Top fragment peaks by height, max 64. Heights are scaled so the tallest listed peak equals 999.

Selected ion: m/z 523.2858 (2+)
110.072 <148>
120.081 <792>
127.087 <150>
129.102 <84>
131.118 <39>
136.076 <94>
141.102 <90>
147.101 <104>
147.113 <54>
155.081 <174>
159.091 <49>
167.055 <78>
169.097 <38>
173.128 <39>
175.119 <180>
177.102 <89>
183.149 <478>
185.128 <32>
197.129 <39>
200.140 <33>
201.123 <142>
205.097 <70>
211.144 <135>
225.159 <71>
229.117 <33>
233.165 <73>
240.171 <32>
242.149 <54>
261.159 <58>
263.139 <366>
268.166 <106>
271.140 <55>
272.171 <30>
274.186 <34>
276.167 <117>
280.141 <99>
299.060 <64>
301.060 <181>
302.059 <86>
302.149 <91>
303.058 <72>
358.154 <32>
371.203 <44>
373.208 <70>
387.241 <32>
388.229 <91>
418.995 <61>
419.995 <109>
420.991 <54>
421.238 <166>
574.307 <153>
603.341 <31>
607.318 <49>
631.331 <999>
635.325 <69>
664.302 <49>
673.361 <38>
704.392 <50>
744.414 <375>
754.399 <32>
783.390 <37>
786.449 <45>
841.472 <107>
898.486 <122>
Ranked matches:
1. FGPLGWNVR	0.99
Molecular formula: C50H72N14O11 | Theoretical neutral mass: 1044.5505 Da | Precursor error: +6.3 ppm | Intensity explained: 58% | Cleavages seen: 8 of 8 | Source protein: AAA+ ATPase domain-containing protein (CHLRE_06g265950v5, A0A2K3DN16) | Residues: 4696-4704 | Species: Chlamydomonas reinhardtii | Order taken from the database: none
Matched peaks: 175.119 -> y1+, 274.186 -> y2+, 388.229 -> y3+, 574.307 -> y4+, 631.331 -> y5+, 744.414 -> y6+, 841.472 -> y7+, 421.238 -> y7++, 898.486 -> y8+, 205.097 -> b2+, 302.149 -> b3+, 371.203 -> y3-NH3+, 177.102 -> a2+, 127.087 -> int GP-CO, 155.081 -> int GP, 183.149 -> int PL-CO, 211.144 -> int PL, 268.166 -> int GPL, 120.081 -> F immonium, 159.091 -> W immonium

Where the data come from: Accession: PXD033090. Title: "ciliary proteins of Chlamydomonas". The sample originates from Chlamydomonas reinhardtii. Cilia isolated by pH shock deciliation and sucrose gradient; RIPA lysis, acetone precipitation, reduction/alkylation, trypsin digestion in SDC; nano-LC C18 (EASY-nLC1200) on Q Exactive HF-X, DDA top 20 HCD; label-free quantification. Conditions of this sample: strain: 21gr (CC-1690, mt+); genotype: wild type; material: cilia. Protease used: trypsin. Fragmentation was carried out by HCD.